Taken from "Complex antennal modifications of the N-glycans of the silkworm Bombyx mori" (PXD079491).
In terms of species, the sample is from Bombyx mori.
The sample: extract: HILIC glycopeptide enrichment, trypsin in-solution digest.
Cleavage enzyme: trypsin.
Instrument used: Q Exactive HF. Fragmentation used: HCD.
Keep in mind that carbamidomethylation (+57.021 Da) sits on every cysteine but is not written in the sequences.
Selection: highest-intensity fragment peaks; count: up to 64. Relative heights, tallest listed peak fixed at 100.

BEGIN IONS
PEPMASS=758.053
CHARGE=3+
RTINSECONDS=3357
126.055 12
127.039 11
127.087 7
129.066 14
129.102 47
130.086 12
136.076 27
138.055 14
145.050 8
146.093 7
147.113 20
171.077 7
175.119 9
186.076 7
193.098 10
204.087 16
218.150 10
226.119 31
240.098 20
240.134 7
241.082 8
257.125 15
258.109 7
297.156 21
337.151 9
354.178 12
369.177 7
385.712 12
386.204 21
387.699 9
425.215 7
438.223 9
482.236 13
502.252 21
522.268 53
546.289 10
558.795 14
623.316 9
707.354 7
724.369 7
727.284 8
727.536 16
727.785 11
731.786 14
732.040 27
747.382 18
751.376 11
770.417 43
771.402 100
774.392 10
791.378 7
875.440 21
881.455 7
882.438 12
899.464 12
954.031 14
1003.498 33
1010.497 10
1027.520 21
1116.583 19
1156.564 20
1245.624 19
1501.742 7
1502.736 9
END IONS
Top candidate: APQPQPQQQLEQQPQAQQ[Deamidated]AK [about even, 50%] or APQPQPQQQLEQQPQAQ[Deamidated]QAK [about even, 40%] or PAQPQPQQQLEQQPQAQ[Deamidated]QAK [less likely, 5%]
Neutral mass: 2271.137 Da
What each peak is (first sequence): 129.102 -> y1-H2O | 130.086 -> y1-NH3 | 147.113 -> y1 | 218.150 -> y2 | 226.119 -> PQ internal | 240.098 -> EQ-H2O internal | 257.125 -> QQ internal | 258.109 -> EQ internal | 297.156 -> b3 | 354.178 -> QPQ internal | 386.204 -> y7²⁺ | 425.215 -> QPQA internal | 482.236 -> QPQQ internal | 522.268 -> b5 | 546.289 -> y5 | 707.354 -> PQPQQQ internal | 724.369 -> PQQQLE internal | 747.382 -> b7 | 771.402 -> y7 | 875.440 -> b8 | 882.438 -> y8-NH3 | 899.464 -> y8 | 1003.498 -> b9 | 1010.497 -> y9-NH3 | 1027.520 -> y9 | 1116.583 -> b10 | 1156.564 -> y10 | 1245.624 -> b11 | 1501.742 -> b13 | 1502.736 -> b13 M+1